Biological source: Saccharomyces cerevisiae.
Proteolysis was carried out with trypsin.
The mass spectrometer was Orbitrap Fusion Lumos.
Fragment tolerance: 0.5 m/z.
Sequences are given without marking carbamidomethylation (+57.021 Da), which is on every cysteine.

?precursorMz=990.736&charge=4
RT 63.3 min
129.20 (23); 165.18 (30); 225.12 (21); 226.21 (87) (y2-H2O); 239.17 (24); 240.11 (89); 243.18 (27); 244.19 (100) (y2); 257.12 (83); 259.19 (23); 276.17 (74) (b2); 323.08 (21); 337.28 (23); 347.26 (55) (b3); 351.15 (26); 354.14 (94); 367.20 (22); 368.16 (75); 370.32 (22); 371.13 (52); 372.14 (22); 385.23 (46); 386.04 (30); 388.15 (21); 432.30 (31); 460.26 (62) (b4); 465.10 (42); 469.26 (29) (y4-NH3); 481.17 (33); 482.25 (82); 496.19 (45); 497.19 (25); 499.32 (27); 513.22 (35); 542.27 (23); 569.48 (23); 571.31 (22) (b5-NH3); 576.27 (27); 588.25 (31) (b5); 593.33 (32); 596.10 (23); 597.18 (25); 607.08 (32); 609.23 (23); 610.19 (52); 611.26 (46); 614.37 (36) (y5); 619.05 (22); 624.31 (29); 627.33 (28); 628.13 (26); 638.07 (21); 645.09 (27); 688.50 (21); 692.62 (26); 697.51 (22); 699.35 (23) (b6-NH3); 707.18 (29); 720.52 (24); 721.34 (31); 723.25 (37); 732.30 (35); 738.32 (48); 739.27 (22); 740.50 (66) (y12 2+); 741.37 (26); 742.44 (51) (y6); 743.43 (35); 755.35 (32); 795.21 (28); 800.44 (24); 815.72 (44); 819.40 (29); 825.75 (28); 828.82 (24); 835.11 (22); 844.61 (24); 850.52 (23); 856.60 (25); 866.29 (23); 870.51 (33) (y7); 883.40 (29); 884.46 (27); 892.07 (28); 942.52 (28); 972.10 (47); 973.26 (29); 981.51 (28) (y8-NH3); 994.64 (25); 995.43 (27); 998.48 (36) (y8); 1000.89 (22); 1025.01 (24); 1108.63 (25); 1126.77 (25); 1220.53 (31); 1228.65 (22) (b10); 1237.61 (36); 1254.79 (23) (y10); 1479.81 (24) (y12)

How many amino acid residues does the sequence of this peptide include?
32 residues.

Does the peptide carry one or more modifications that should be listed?
No modifications to list.

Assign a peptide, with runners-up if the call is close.
FQALQQQQQQQQNQQQQNQQPQQQQQQQQNPK
Probability: 99%

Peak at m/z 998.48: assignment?
The peak at m/z 998.48 is the ion y8, which here means the last 8 residues (QQQQQNPK), charge 1+.

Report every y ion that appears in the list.
y2, y5, y6, y7, y8, y10 and y12.